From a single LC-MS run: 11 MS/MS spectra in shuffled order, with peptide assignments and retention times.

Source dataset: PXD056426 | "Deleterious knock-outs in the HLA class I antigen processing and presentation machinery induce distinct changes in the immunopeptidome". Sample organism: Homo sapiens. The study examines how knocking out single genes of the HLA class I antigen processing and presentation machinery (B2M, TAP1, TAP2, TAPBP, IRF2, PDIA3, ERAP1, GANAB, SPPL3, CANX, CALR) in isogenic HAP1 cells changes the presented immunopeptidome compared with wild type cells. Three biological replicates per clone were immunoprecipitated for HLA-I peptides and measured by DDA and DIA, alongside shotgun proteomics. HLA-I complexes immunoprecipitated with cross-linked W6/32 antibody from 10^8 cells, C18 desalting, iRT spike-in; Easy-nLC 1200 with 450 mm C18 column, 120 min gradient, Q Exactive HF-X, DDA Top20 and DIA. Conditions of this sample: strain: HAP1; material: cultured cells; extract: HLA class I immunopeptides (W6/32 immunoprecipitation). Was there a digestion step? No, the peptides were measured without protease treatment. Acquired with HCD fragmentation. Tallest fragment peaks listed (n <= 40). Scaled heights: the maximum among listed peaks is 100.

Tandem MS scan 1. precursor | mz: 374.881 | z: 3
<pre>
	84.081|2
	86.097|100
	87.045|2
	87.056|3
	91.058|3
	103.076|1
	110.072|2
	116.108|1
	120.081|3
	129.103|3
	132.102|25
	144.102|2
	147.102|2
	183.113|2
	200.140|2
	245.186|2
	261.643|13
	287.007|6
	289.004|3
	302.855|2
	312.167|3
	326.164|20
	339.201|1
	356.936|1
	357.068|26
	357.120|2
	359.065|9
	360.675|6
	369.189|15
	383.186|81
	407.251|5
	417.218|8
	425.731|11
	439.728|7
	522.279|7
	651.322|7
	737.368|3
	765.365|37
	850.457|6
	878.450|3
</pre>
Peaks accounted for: 86.097 (imm(L/I)) | 383.186 (b6++) | 765.365 (b6+) | 132.102 (y1+) | 326.164 (b5++) | 261.643 (b4++) | 439.728 (b7++) | 651.322 (b5+) | 522.279 (b4+) | 850.457 (a7+) | 407.251 (b3+) | 878.450 (b7+) | 737.368 (a6+) | 87.056 (imm(N)) | 245.186 (y2+) | 110.072 (imm(H))
Candidate peptides:
#1 RLHDENILL | very strong
tR = 68.7 min

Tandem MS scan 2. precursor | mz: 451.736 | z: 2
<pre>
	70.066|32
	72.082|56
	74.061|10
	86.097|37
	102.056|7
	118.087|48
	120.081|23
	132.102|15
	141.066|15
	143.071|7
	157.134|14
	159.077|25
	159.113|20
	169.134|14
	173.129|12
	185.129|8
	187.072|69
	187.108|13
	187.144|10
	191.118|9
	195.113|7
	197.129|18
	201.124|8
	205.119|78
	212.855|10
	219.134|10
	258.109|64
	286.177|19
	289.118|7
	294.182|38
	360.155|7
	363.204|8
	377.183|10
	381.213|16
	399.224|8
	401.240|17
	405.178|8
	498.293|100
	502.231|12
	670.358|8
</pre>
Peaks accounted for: 498.293 (y5+) | 205.119 (y2+) | 187.072 (b2+) | 258.109 (b3+) | 72.082 (imm(V)) | 118.087 (y1+) | 294.182 (internal PPV) | 70.066 (imm(P)) | 159.077 (a2+) | 120.081 (imm(F)) | 286.177 (y3-H2O+) | 197.129 (internal PV) | 401.240 (y4+) | 381.213 (internal PPVS) | 169.134 (internal PV-CO) | 187.108 (y2-H2O+) | 502.231 (b5+) | 377.183 (a4+) | 405.178 (b4+) | 195.113 (internal PP) | 102.056 (imm(E))
Candidate peptides:
#1 GEAFPPVSV | very strong
tR = 99.1 min

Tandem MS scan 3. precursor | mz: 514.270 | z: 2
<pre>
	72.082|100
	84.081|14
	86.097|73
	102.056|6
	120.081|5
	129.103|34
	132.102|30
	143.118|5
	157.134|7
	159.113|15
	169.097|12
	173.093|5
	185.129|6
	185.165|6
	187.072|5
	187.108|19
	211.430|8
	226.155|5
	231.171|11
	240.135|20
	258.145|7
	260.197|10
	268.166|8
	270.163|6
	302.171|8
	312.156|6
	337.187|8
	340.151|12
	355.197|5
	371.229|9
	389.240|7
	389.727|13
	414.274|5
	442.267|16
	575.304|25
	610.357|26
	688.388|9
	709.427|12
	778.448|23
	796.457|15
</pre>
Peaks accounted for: 72.082 (imm(V)) | 86.097 (imm(L/I)) | 132.102 (y1+) | 575.304 (y5+) | 240.135 (internal EK-H2O) | 84.081 (imm(K-NH3)) | 340.151 (b3+) | 260.197 (y2+) | 371.229 (y3-H2O+) | 688.388 (y6+) | 258.145 (internal EK) | 389.240 (y3+) | 312.156 (a3+) | 102.056 (imm(E)) | 187.072 (internal GE)
Candidate peptides:
#1 [Gln->pyro-Glu]-QEVLGEEKL | very strong
tR = 86.2 min

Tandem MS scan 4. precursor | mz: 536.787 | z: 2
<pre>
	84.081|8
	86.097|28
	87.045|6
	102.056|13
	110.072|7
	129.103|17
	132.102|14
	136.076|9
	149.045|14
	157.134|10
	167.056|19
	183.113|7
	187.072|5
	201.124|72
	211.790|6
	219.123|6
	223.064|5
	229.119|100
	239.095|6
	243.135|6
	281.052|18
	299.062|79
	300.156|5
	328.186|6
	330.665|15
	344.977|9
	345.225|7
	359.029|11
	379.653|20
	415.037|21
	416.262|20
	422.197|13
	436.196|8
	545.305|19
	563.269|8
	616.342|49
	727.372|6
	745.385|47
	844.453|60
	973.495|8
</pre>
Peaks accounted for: 229.119 (b2+) | 201.124 (a2+) | 844.453 (y8+) | 616.342 (y6+) | 745.385 (y7+) | 86.097 (imm(L/I)) | 416.262 (y4+) | 545.305 (y5+) | 132.102 (y1+) | 102.056 (imm(E)) | 973.495 (y9+) | 345.225 (y3+) | 328.186 (b3+) | 727.372 (y7-H2O+) | 300.156 (internal VEA)
Candidate peptides:
#1 VEVEAEAGRL | very strong
tR = 61.2 min

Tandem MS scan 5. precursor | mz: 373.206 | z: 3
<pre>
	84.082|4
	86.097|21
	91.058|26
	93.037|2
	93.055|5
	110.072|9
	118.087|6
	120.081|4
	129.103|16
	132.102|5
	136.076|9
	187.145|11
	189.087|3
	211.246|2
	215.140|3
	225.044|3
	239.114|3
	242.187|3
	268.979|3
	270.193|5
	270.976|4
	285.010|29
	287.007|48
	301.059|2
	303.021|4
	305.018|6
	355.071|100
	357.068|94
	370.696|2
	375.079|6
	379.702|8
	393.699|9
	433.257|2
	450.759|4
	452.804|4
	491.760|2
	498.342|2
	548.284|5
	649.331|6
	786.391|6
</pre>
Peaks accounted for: 86.097 (imm(L/I)) | 393.699 (b6++) | 110.072 (imm(H)) | 136.076 (imm(Y)) | 649.331 (b5+) | 786.391 (b6+) | 118.087 (y1+) | 270.193 (b2+) | 548.284 (b4+) | 491.760 (b8-H2O++) | 433.257 (b3+)
Candidate peptides:
#1 RLYDTHITV | very strong
tR = 63.8 min

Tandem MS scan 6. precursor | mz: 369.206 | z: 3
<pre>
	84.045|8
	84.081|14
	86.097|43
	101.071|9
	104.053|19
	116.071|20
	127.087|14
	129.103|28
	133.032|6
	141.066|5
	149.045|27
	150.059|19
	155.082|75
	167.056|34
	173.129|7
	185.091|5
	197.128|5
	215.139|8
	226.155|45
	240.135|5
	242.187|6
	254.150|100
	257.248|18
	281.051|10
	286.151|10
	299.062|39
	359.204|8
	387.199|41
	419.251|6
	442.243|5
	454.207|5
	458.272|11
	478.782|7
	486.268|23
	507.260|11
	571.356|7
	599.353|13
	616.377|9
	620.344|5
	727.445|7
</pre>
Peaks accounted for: 86.097 (imm(L/I)) | 387.199 (b3+) | 486.268 (b4+) | 150.059 (y1+) | 104.053 (imm(M)) | 84.081 (imm(K-NH3)) | 599.353 (b5+) | 507.260 (y4+) | 458.272 (a4+) | 286.151 (b2+) | 101.071 (imm(Q)) | 359.204 (a3+) | 84.045 (imm(E-H2O)) | 727.445 (b6+) | 571.356 (a5+) | 478.782 (b8++) | 419.251 (b7-H2O++) | 620.344 (y5+)
Candidate peptides:
#1 RETVIKQTM | very strong
tR = 36.6 min

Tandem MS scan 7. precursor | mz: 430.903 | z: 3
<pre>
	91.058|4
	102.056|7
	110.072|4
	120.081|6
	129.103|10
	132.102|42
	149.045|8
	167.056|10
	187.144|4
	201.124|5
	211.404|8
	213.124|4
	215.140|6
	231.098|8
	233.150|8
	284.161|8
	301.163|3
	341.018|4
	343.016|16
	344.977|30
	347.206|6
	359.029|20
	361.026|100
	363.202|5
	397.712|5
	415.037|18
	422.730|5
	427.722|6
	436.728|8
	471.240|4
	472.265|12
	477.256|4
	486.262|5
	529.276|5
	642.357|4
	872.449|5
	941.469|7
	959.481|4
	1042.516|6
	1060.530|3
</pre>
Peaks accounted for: 132.102 (y1+) | 436.728 (b7++) | 233.150 (y2+) | 102.056 (imm(E)) | 215.140 (y2-H2O+) | 427.722 (b7-H2O++) | 363.202 (b6-H2O++) | 529.276 (b4+) | 486.262 (b8++) | 872.449 (b7+) | 477.256 (b8-H2O++) | 642.357 (b5+)
Candidate peptides:
#1 REKDLTEVSTL | very strong
tR = 58.7 min

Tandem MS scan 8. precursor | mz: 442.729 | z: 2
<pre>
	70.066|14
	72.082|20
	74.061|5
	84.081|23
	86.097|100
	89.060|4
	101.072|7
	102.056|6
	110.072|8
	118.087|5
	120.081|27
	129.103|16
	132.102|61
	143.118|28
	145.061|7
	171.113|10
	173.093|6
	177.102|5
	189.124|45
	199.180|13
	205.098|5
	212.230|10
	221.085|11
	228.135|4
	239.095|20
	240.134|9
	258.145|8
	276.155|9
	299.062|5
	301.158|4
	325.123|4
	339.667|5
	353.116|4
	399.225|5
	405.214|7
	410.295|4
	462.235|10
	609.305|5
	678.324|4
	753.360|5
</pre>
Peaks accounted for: 86.097 (imm(L/I)) | 132.102 (y1+) | 189.124 (y2+) | 120.081 (imm(F)) | 84.081 (imm(K-NH3)) | 462.235 (b4+) | 171.113 (y2-H2O+) | 240.134 (b2-H2O+) | 276.155 (y3+) | 258.145 (b2+) | 145.061 (internal SG) | 405.214 (b3+) | 102.056 (imm(E)) | 753.360 (b7+) | 205.098 (internal FG) | 609.305 (b5+) | 177.102 (internal FG-CO) | 339.667 (b6-H2O++) | 678.324 (b6-H2O+)
Candidate peptides:
#1 KEFGFSGL | very strong
tR = 84.5 min

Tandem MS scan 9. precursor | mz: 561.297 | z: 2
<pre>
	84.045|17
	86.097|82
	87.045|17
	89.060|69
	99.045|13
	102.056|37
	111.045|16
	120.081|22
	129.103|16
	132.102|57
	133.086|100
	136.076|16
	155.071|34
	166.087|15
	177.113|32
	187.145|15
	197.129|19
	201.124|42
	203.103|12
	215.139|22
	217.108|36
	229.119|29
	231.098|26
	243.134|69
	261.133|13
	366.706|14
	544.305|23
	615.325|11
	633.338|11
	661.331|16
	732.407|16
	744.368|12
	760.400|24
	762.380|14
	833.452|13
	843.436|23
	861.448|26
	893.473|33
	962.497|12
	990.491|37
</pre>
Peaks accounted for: 86.097 (imm(L/I)) | 243.134 (y2-H2O+) | 132.102 (y1+) | 201.124 (a2+) | 990.491 (b8+) | 102.056 (imm(E)) | 893.473 (y7+) | 229.119 (b2+) | 231.098 (internal TE) | 861.448 (b7+) | 760.400 (b6+) | 843.436 (b7-H2O+) | 120.081 (imm(F)) | 84.045 (imm(E-H2O)) | 732.407 (a6+) | 661.331 (b5+) | 833.452 (a7+) | 203.103 (internal TE-CO) | 962.497 (a8+) | 633.338 (a5+)
Candidate peptides:
#1 VEFREVTEL | very strong
tR = 83.6 min

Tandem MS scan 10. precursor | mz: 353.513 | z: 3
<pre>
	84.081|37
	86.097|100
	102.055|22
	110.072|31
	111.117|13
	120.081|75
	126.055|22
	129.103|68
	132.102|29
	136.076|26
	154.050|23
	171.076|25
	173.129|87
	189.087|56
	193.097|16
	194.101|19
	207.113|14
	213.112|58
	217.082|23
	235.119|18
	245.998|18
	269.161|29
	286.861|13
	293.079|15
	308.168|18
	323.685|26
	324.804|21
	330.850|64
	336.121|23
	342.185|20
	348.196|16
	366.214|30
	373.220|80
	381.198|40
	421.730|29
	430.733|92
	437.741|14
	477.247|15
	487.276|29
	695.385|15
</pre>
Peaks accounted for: 86.097 (imm(L/I)) | 120.081 (imm(F)) | 189.087 (a2+) | 84.081 (imm(K-NH3)) | 110.072 (imm(H)) | 366.214 (y3+) | 132.102 (y1+) | 421.730 (y7++) | 269.161 (y2+) | 217.082 (b2+) | 102.055 (imm(E)) | 348.196 (y6++) | 477.247 (y8-H2O++) | 695.385 (y6+)
Candidate peptides:
#1 SEFSKNPHI | very strong
tR = 41.8 min

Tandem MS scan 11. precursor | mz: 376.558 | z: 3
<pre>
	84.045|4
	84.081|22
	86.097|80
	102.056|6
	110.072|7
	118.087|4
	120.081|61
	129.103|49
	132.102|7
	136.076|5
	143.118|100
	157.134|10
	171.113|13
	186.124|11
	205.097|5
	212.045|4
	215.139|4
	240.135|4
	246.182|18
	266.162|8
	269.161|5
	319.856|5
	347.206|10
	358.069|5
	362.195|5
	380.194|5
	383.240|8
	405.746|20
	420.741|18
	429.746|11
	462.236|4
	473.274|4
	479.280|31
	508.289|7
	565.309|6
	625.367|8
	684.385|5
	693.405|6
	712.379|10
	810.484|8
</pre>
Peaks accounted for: 143.118 (a2+) | 86.097 (imm(L/I)) | 120.081 (imm(F)) | 479.280 (y8++) | 84.081 (imm(K-NH3)) | 405.746 (y7++) | 246.182 (y2+) | 171.113 (b2+) | 186.124 (internal GK) | 266.162 (internal HK) | 383.240 (y3+) | 810.484 (y7+) | 625.367 (y5+) | 508.289 (internal KELH) | 110.072 (imm(H)) | 102.056 (imm(E)) | 205.097 (internal FG) | 319.856 (y8+++) | 380.194 (internal ELH) | 118.087 (y1+) | 462.236 (internal FGKE) | 84.045 (imm(E-H2O))
Candidate peptides:
#1 GLFGKELHKV | very strong
tR = 53.4 min